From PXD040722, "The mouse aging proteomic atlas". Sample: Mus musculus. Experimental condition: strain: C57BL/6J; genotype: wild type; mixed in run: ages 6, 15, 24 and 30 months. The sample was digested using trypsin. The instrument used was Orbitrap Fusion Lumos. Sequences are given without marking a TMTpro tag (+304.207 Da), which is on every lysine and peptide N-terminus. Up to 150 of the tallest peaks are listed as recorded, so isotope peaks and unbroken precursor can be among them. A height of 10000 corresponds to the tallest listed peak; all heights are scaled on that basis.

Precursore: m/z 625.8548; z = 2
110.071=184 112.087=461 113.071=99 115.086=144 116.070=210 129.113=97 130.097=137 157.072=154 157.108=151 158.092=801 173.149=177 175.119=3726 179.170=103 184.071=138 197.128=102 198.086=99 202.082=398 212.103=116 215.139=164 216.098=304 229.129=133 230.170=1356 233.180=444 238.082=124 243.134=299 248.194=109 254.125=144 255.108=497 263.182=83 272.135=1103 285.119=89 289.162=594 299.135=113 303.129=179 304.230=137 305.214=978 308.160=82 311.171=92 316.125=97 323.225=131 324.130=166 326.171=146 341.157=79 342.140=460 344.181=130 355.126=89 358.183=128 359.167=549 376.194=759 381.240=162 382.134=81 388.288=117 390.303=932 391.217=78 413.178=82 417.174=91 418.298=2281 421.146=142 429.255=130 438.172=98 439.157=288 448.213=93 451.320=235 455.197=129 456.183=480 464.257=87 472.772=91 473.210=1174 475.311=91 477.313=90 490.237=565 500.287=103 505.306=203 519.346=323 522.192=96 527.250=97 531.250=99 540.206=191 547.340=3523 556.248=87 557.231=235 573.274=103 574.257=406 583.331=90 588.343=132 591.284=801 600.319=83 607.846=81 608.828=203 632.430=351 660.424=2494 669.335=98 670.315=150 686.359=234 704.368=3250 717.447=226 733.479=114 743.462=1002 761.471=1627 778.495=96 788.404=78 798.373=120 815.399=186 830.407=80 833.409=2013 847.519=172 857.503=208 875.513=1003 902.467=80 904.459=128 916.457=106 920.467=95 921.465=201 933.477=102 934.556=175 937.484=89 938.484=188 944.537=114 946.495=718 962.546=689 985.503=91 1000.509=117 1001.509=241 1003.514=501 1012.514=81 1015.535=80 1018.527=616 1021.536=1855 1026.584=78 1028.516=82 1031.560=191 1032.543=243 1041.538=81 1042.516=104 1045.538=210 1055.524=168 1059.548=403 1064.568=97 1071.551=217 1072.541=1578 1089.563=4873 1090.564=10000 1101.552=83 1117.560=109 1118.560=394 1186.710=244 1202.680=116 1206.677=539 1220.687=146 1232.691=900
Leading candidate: LELTNSNR (99%)
Mods: only the fixed ones | Formula: C46[13C]7H92N14[15N]2O18 | Calculated mass: 1249.6951 Da | Share of listed intensity explained: 49% | Organism: Mus musculus | Residues whose order the peaks leave open: none
Assignments: 175.12 y1+, 547.34 b2+, 704.37 y6+, 660.42 b3+, 418.30 b1+, 833.41 y7+, 761.47 b4+, 473.21 y4-NH3+, 272.14 y2-NH3+, 875.51 b5+, 743.46 b4-H2O+, 305.21 intact tag, 390.30 a1+, 158.09 y1-NH3+, 591.28 y5+, 376.19 y3+, 962.55 b6+, 289.16 y2+, 490.24 y4+, 359.17 y3-NH3+, 112.09 Imm-R-NH3, 574.26 y5-NH3+, 202.08 NS internal, 632.43 a3+, 519.35 a2+, 216.10 TN internal, 243.13 EL internal, 686.36 y6-H2O+, 857.50 b5-H2O+, 815.40 y7-H2O+, 303.13 TNS internal, 934.56 a6+, 847.52 a5+, 215.14 LT internal, 157.11 y1-H2O+, 326.17 ELT-H2O internal, 184.07 NS-H2O internal, 344.18 ELT internal, 358.18 y3-H2O+, 733.48 a4+, 944.54 b6-H2O+, 573.27 y5-H2O+, 197.13 LT-H2O internal, 198.09 TN-H2O internal, 129.11 Imm-R, 316.13 NSN internal, 417.17 TNSN internal, 285.12 TNS-H2O internal